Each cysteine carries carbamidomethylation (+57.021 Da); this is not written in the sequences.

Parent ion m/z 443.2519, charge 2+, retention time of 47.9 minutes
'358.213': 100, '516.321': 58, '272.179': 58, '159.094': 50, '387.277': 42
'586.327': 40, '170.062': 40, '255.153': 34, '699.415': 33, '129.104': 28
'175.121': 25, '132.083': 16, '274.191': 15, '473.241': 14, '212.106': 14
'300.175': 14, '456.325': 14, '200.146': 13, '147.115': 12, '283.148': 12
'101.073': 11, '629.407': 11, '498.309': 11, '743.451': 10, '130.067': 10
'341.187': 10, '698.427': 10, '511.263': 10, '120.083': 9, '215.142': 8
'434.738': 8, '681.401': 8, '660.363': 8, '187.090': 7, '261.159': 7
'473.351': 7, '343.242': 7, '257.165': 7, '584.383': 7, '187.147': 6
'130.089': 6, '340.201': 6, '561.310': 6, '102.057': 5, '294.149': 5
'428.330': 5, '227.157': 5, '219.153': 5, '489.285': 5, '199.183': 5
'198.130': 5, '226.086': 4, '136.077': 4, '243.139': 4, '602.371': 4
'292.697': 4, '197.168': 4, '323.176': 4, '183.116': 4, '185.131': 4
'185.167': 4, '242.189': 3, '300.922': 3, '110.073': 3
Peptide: WLLDPNK
Probability correct: 99%
Close rivals: none
Mods: none
Calculated mass: 884.4756 Da
Mass error: +15.4 ppm
Share of listed intensity explained: 43%
Cleavages seen: 6 of 6
Peaks accounted for: 129.104 (y1-H2O), 130.089 (y1-NH3), 147.115 (y1), 159.094 (W immonium), 261.159 (y2), 272.179 (a2), 300.175 (b2), 340.201 (y3-H2O), 341.187 (y3-NH3), 358.213 (y3), 434.738 (prec-NH3^2), 473.241 (y4), 586.327 (y5), 681.401 (y6-H2O), 699.415 (y6)

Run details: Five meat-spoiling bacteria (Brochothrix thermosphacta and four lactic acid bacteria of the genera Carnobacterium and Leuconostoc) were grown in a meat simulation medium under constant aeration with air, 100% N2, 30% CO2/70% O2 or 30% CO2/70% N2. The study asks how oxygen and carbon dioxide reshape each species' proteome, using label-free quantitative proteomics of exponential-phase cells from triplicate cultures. Sample conditions: material: bacterial cells; medium: meat simulation medium; time: exponential growth phase. Proteolysis was carried out with trypsin. The fragmentation method was HCD, and the measurements were made on Q Exactive HF-X.